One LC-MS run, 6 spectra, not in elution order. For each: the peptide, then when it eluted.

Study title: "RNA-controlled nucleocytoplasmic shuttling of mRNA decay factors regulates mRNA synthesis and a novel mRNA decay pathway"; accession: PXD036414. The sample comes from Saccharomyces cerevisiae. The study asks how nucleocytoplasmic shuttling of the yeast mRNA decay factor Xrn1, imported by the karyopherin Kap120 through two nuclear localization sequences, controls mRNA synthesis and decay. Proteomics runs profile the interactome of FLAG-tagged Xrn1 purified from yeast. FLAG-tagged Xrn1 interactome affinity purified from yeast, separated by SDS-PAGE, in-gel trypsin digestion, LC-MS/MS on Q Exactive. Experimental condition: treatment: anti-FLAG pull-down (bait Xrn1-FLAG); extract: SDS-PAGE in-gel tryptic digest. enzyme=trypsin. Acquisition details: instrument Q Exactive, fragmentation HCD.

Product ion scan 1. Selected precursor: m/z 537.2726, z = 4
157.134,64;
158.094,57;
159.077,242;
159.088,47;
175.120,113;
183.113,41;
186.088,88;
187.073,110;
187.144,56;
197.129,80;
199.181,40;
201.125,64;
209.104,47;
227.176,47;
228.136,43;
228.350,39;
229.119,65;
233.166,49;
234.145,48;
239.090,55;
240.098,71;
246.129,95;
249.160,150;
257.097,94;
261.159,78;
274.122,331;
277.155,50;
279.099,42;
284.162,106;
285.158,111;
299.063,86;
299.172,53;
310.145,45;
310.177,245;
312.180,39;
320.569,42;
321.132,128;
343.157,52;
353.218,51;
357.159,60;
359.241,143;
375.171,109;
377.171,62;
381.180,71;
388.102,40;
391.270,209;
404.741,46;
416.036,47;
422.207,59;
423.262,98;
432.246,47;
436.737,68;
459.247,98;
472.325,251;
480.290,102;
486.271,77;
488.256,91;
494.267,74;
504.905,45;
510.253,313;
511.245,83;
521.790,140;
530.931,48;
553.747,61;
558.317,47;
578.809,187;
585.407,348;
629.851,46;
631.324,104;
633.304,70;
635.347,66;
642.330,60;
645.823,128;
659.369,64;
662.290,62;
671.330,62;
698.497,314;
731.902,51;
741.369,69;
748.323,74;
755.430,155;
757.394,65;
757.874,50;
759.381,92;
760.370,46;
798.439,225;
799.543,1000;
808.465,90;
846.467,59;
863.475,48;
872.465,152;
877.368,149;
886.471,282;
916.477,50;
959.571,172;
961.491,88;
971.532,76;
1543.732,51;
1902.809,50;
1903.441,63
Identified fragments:
- y2+, 234.145
- y3+, 381.180
- y7++, 436.737
- y8++, 486.271
- y4+, 494.267
- y9++, 521.790
- y10++, 578.809
- y5+, 631.324
- b5+, 633.304
- y11++, 635.347
- y6-H2O+, 741.369
- b6+, 748.323
- y13++, 757.394
- y6+, 759.381
- y7-CH4SO+, 808.465
- y7+, 872.465
- b7+, 877.368
- y8+, 971.532
Possible sequences:
1. FKNNEDELNAVIQHLM[Oxidation]SK (confident, 99%)
Recorded at 98.8 min

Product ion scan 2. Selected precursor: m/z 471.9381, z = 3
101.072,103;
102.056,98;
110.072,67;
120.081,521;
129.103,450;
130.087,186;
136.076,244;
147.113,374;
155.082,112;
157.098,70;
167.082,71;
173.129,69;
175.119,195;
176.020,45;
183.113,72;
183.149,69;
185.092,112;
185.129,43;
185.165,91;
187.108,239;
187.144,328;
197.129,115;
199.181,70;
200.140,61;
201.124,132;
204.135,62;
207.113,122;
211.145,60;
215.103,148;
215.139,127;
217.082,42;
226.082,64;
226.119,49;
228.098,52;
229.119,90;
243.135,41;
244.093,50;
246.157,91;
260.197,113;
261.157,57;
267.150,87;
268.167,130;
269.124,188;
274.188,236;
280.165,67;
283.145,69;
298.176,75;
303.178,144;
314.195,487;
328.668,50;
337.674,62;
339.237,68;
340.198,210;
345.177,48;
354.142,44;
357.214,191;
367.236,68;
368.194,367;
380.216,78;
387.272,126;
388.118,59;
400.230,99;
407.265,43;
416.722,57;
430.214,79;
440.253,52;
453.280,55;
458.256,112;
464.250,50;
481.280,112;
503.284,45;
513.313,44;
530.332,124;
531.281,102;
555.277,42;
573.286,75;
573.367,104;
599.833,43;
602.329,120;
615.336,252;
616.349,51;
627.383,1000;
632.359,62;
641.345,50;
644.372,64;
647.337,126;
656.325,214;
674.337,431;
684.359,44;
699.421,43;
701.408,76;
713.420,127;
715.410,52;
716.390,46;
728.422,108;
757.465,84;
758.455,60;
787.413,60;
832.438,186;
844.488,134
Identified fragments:
- y1-H2O+, 129.103
- y1-NH3+, 130.087
- y1+, 147.113
- b2+, 217.082
- y2+, 260.197
- LPG internal, 268.167
- PGN internal, 269.124
- y6++, 314.195
- b6-H2O++, 328.668
- b6++, 337.674
- b3+, 345.177
- y10+++, 357.214
- PGNV internal, 368.194
- b4-H2O+, 440.253
- PGNVI internal, 481.280
- y5+, 530.332
- b5-H2O+, 555.277
- b5+, 573.286
- y6+, 627.383
- b6-H2O+, 656.325
- b6+, 674.337
- b7+, 787.413
Possible sequences:
1. TDKLDTLPGNVIK (confident, 99%)
Recorded at 77.5 min

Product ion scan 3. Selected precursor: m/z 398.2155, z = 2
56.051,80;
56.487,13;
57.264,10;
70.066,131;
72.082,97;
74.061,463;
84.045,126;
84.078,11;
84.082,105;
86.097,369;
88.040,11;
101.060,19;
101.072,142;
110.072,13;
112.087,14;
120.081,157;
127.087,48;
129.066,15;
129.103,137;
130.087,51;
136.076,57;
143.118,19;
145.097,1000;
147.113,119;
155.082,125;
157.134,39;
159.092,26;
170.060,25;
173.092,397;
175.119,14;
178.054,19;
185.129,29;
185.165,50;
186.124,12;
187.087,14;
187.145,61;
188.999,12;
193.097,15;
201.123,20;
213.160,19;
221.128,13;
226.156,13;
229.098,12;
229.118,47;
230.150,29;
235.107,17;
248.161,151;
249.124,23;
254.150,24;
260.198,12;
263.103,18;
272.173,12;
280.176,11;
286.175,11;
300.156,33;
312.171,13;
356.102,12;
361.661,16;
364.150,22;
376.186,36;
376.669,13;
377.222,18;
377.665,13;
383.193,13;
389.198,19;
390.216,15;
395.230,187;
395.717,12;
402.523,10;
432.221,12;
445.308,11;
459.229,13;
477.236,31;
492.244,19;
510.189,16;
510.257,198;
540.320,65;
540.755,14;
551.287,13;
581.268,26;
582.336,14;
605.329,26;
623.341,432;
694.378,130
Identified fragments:
- a1+, 74.061
- immonium K-NH3, 84.082
- immonium L/I, 86.097
- immonium D, 88.040
- immonium F, 120.081
- y1-H2O+, 129.103
- y1-NH3+, 130.087
- a2+, 145.097
- y1+, 147.113
- b2-H2O+, 155.082
- AL-CO internal, 157.134
- b2+, 173.092
- AL internal, 185.129
- LD-CO internal, 201.123
- FT-CO internal, 221.128
- LD internal, 229.118
- y2-H2O+, 230.150
- DF-CO internal, 235.107
- y2+, 248.161
- FT internal, 249.124
- DF internal, 263.103
- b3+, 286.175
- ALD internal, 300.156
- y5++, 312.171
- DFT internal, 364.150
- LDF internal, 376.186
- y3-H2O+, 377.222
- b4-H2O+, 383.193
- y3+, 395.230
- LDFT internal, 477.236
- y4-H2O+, 492.244
- y4+, 510.257
- y5-H2O+, 605.329
- y5+, 623.341
- y6+, 694.378
Possible sequences:
1. TALDFTK (confident, 99%)
Recorded at 70.0 min

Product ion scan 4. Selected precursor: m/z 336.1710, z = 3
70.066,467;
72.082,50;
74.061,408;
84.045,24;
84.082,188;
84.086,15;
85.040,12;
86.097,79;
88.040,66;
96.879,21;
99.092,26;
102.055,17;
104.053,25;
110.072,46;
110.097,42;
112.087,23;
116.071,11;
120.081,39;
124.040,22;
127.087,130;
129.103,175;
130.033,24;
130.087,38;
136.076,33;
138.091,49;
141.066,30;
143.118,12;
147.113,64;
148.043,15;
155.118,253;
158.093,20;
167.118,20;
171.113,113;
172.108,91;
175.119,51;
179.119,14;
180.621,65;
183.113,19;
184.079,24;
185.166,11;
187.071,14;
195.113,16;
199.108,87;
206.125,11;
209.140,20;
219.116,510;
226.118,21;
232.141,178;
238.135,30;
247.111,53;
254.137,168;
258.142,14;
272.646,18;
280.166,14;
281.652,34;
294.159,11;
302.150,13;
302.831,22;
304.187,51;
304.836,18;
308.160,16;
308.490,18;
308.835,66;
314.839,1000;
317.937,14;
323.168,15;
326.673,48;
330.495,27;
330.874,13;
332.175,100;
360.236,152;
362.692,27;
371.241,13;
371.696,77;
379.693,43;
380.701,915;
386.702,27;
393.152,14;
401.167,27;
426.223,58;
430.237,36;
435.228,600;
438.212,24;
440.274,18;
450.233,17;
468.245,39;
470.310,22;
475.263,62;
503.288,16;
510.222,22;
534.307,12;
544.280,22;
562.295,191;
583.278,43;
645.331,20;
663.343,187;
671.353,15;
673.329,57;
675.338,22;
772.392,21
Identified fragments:
- immonium P, 70.066
- immonium V, 72.082
- immonium T, 74.061
- immonium K-NH3, 84.082
- immonium D, 88.040
- immonium M, 104.053
- immonium R-NH3, 112.087
- y1-NH3+, 158.093
- PT-CO internal, 171.113
- y3-NH3++, 172.108
- y1+, 175.119
- y3++, 180.621
- b2-CH4SO+, 183.113
- PT internal, 199.108
- a2+, 219.116
- y2+, 232.141
- y4++, 238.135
- b2+, 247.111
- y7+++, 254.137
- y5-H2O++, 272.646
- b3-CH4SO+, 280.166
- y5++, 281.652
- p-CH4SO+++, 314.839
- y6-H2O++, 323.168
- p-NH3+++, 330.495
- y6++, 332.175
- y3+, 360.236
- y7-H2O++, 371.696
- y7++, 380.701
- PTSD internal, 401.167
- y8++, 430.237
- b5-CH4SO+, 468.245
- y4+, 475.263
- y5-H2O+, 544.280
- y5+, 562.295
- y6-H2O+, 645.331
- y6+, 663.343
Possible sequences:
1. M[Oxidation]VPTSDKGR (confident, 99%)
Recorded at 44.1 min

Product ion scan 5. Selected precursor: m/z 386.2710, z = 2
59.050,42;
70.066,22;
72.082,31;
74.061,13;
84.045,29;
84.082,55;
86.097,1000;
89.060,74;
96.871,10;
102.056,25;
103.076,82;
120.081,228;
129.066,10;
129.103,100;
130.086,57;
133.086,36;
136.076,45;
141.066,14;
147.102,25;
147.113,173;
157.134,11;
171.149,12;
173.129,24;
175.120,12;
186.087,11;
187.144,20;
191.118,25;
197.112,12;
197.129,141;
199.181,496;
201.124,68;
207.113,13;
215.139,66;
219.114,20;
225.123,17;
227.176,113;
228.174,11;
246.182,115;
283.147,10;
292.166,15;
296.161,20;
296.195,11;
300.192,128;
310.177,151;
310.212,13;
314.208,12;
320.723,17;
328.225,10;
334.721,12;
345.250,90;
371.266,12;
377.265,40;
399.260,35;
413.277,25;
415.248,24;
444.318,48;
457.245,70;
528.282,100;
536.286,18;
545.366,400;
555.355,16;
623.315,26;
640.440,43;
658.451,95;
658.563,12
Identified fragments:
- immonium V, 72.082
- immonium T, 74.061
- immonium K-NH3, 84.082
- immonium L/I, 86.097
- y1-H2O+, 129.103
- y1-NH3+, 130.086
- y1+, 147.113
- TV-CO internal, 173.129
- LT-CO internal, 187.144
- LT-H2O internal, 197.129
- a2+, 199.181
- TV internal, 201.124
- LT internal, 215.139
- b2+, 227.176
- y2+, 246.182
- LTV-H2O internal, 296.195
- TVV internal, 300.192
- b3-H2O+, 310.212
- LTV internal, 314.208
- y6-H2O++, 320.723
- b3+, 328.225
- y3+, 345.250
- p-H2O++, 377.265
- TVVV internal, 399.260
- LTVV internal, 413.277
- y4+, 444.318
- y5+, 545.366
- y6-H2O+, 640.440
- y6+, 658.451
Possible sequences:
1. LLTVVVK (confident, 99%)
Recorded at 75.8 min

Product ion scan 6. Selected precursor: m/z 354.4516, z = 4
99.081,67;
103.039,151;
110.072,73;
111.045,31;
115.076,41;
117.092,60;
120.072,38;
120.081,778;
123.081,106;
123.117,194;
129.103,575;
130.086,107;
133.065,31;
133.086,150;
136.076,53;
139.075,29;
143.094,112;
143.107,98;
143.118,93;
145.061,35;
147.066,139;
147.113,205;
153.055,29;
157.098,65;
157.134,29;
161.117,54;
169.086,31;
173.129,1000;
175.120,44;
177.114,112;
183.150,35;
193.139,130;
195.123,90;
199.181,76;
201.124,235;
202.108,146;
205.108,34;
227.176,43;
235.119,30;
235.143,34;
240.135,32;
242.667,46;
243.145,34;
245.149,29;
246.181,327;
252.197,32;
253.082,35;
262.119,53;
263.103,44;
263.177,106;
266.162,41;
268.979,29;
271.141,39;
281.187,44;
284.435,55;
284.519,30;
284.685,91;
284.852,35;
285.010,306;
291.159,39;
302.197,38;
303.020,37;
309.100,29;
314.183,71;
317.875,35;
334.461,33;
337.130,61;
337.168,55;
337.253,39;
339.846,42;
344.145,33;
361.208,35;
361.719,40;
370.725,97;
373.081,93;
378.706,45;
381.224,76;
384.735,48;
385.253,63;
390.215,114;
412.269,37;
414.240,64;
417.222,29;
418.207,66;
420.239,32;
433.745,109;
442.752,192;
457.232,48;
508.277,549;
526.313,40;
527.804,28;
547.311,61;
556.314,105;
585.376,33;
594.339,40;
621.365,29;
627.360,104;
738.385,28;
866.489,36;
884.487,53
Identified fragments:
- immonium H, 110.072
- immonium F, 120.081
- a2+, 129.103
- y1-NH3+, 130.086
- y1+, 147.113
- b2+, 157.098
- FGG internal, 262.119
- y5++, 314.183
- y6-H2O++, 361.719
- y6++, 370.725
- a5+, 390.215
- y3+, 412.269
- y7++, 414.240
- b5+, 418.207
- y12+++, 420.239
- y8-H2O++, 433.745
- y8++, 442.752
- y4+, 526.313
- y10++, 527.804
- y11-H2O++, 547.311
- y11++, 556.314
- y5+, 627.360
- y8-H2O+, 866.489
- y8+, 884.487
Possible sequences:
1. GVFGGLGSLTNHKK (confident, 99%)
Recorded at 79.4 min